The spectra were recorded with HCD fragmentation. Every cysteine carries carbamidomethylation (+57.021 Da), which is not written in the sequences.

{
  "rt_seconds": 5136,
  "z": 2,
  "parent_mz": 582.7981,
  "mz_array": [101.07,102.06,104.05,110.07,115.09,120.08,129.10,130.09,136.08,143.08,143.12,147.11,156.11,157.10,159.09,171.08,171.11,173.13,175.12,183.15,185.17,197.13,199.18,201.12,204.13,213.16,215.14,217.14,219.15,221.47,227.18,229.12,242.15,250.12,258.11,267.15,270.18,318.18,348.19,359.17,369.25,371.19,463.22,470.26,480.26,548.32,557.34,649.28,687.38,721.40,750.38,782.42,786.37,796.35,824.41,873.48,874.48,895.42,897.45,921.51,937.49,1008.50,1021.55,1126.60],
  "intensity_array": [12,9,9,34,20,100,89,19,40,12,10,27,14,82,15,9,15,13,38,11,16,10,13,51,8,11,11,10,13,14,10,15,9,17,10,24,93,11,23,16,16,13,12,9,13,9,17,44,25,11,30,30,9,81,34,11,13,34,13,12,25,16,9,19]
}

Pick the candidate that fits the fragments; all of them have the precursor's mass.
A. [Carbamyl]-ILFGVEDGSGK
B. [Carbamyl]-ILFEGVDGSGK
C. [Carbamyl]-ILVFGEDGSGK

Option C.

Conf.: confident
Peaks accounted for: 102.06 (imm(E)) | 120.08 (imm(F)) | 129.10 (a1) | 130.09 (y1-NH3) | 147.11 (y1) | 157.10 (b1) | 185.17 (internal LV-CO) | 204.13 (y2) | 213.16 (internal LV) | 270.18 (b2) | 348.19 (y4) | 369.25 (b3) | 463.22 (y5) | 649.28 (y7) | 796.35 (y8) | 895.42 (y9) | 1008.50 (y10)